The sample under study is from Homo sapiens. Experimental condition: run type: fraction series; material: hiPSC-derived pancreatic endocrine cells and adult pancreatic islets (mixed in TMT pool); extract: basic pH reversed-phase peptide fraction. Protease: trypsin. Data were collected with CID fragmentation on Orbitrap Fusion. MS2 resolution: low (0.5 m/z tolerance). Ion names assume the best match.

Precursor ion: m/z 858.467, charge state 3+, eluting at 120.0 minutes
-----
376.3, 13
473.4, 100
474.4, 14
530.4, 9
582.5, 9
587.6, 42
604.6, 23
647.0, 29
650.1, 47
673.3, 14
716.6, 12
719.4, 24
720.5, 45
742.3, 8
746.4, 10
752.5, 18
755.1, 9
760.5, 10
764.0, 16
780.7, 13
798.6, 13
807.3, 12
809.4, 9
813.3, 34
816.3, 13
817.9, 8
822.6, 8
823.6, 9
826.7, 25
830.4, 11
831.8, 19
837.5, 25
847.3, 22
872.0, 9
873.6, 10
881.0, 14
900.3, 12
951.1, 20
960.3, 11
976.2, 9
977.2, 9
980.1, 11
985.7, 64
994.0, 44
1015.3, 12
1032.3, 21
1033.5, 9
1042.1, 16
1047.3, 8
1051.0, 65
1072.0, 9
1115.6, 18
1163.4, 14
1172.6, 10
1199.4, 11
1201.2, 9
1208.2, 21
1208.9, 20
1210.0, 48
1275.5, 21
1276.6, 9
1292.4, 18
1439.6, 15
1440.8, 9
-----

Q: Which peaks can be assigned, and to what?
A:
m/z 376.3: y(1)
m/z 530.4: y(3)
m/z 650.1: y(10)^2+
m/z 673.3: b(4)
m/z 742.3: b(5)-H2O
m/z 764.0: y(12)^2+
m/z 780.7: b(12)^2+
m/z 807.3: y(13)^2+
m/z 813.3: y(6)
m/z 837.5: b(13)^2+
m/z 872.0: b(14)-H2O^2+
m/z 881.0: b(14)^2+
m/z 900.3: y(7)
m/z 951.1: y(16)^2+
m/z 960.3: b(7)
m/z 994.0: b(16)^2+
m/z 1015.3: y(17)^2+
m/z 1047.3: b(8)
m/z 1072.0: y(18)^2+
m/z 1115.6: y(19)^2+
m/z 1275.5: b(10)
m/z 1276.6: b(10) isotope

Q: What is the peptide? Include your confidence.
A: [TMT6plex]-NSLESISSIDRELSPEGPGK[TMT6plex] (0.95)

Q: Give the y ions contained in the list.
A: y1, y3, y6, y7, y10, y12, y13, y16, y17, y18 and y19.

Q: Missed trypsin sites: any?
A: Number missed: 1, directly after R11.

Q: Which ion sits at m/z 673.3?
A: The ion b(4) accounts for m/z 673.3: the first 4 residues (NSLE), charge 1+.